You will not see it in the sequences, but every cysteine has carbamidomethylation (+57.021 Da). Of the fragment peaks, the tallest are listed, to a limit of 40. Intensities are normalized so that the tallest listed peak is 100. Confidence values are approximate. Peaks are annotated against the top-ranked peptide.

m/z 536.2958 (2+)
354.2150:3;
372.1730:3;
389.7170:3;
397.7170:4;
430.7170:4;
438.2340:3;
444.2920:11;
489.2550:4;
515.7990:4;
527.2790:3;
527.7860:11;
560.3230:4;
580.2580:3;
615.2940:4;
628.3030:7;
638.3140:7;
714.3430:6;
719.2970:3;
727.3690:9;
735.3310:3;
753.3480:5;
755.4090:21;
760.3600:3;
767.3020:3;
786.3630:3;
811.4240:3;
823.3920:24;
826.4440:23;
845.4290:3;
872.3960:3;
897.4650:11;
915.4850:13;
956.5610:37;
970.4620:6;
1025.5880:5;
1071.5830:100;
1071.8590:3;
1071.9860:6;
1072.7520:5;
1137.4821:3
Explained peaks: [(444.2920, "y4+"), (956.5610, "y9+"), (628.3030, "b6+"), (727.3690, "b7+ +V"), (826.4440, "b8+ +V"), (897.4650, "b9+ +A"), (755.4090, "y7-NH3+"), (527.7860, "prec-NH3++"), (1071.5830, "prec+")]
Leading candidate: DLAGRDVVAR
Confidence: very strong
Lower-ranked matches: none
Modifications: none; Matched intensity: 61%; Stretches of unproven order: L2-D6

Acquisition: Proteins were digested with trypsin. The mass spectrometer was timsTOF Pro.